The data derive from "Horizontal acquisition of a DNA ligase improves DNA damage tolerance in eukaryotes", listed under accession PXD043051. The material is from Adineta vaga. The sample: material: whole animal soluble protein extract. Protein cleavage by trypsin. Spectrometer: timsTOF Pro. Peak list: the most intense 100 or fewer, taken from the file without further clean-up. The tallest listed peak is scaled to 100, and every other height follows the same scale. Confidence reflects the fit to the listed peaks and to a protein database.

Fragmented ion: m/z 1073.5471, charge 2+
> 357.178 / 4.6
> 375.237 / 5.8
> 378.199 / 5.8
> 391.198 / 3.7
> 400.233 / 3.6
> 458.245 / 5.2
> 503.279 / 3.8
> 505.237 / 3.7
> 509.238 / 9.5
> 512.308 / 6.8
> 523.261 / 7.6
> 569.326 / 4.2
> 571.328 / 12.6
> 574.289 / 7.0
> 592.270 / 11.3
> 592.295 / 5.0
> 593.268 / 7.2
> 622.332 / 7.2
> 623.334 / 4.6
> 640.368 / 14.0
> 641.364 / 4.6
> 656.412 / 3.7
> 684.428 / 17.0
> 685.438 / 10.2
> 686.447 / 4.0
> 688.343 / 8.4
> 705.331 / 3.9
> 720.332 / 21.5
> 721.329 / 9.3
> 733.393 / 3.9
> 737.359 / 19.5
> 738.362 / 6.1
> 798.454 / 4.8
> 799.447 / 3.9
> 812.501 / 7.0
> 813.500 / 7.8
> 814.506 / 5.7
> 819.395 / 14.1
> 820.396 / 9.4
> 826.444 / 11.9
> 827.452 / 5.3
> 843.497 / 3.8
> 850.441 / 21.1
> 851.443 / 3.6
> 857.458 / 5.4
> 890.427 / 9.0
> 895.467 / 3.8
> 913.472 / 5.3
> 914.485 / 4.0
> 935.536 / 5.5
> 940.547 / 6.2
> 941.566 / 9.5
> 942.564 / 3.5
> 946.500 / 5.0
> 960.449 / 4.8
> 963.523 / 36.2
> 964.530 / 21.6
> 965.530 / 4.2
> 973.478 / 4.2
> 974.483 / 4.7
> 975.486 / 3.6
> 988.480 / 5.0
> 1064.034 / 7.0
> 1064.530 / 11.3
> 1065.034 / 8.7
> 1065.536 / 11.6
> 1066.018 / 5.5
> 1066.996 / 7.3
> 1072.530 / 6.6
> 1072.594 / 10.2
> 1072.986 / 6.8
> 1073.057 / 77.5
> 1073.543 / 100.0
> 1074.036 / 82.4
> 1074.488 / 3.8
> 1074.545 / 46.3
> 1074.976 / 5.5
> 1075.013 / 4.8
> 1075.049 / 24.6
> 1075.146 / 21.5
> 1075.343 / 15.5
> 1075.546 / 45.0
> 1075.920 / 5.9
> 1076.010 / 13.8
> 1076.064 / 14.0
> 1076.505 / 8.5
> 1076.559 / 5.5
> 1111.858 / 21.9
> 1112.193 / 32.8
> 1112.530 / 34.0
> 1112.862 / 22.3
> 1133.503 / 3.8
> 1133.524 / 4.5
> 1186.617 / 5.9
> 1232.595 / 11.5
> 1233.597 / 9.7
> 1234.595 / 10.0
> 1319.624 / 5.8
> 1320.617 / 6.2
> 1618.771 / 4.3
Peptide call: LAC(+57.02)LLLDTINEAVQSTNDR
Confidence: 0.90
Mods: carbamidomethylation on C3; Precursor mass error: +2.8 ppm; Intensity explained: 33%; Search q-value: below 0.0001
Fragment ions:
505.237  y4+
592.270  y5+ +S
720.332  y6+ +Q
819.395  y7+ +V
890.427  y8+ +A
1133.524  y10+ +NE
458.245  b4+
571.328  b5+ +L
799.447  b7+ +LD
1064.530  parent-H2O++
1073.543  parent++
593.268  y5+ 13C
721.329  y6+ 13C
820.396  y7+ 13C
1065.034  parent-H2O++ 13C
1065.536  parent-H2O++ 13C2
1074.036  parent++ 13C
1074.545  parent++ 13C2
1075.049  parent++ 13C3
Probable co-eluting peptide: GILDLQWSPNDGNLLMSSGK, charge 2, m/z 1073.04; its peaks: y4+ 378.199, y5+ 509.238, b5+ 512.308, b6+ 640.368, b7+ 826.444, y12+ 1232.595, y13+ 1319.624